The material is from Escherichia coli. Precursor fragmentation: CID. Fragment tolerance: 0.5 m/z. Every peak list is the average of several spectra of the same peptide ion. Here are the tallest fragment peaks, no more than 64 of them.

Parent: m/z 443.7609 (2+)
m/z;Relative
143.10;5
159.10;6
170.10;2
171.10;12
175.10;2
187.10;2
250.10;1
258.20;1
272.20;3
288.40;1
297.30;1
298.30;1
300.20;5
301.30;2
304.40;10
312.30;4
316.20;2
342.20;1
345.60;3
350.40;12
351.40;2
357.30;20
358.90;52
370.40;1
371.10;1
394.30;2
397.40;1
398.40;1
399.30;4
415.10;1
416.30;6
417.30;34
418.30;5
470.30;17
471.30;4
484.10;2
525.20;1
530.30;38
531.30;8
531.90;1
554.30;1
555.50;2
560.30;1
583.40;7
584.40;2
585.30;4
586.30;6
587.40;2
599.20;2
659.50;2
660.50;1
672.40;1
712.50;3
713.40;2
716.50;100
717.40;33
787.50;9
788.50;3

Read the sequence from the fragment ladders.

Neutral mass 885.507 Da (precursor m/z 443.7609, 2+).

With water plus a proton (19.018) as the starting point, the y ladder from the C-terminus reads:
y2 304.40: +285.38 = perhaps E + R, or V + W (order unknown)
y3 417.30: +112.90 = L/I
y4 530.30: +113.00 = L/I
y5 716.50: +186.20 = W
y6 787.50: +71.00 = A
How far from the last y ion to MH+? 99.01 = V

b series, read from the N-terminus, beginning at a proton (1.007):
b2 171.10: +170.09 = perhaps A + V, or G + L/I (order unknown)
b3 357.30: +186.20 = W
b4 470.30: +113.00 = L/I
b5 583.40: +113.10 = L/I
b6 712.50: +129.10 = E
Going from the last b ion to the whole peptide (MH+ minus water): 156.00 = R

Answer: the peptide is VAWLLER, with calculated mass 885.507 Da. These steps cannot tell L from I.

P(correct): 99%
Explained peaks: y5 at 716.50, y5++ at 358.90, y4 at 530.30, y3 at 417.30, y5 M+1 at 717.40, b3 at 357.30, b4 at 470.30, b2 at 171.10, y2 at 304.40, y6 at 787.50, y4 M+1 at 531.30, b5 at 583.40, imm W at 159.10, y3 M+1 at 418.30, a2 at 143.10, y3-H2O at 399.30, b4 M+1 at 471.30, y6 M+1 at 788.50, b6 at 712.50, b5 M+1 at 584.40, b6 M+1 at 713.40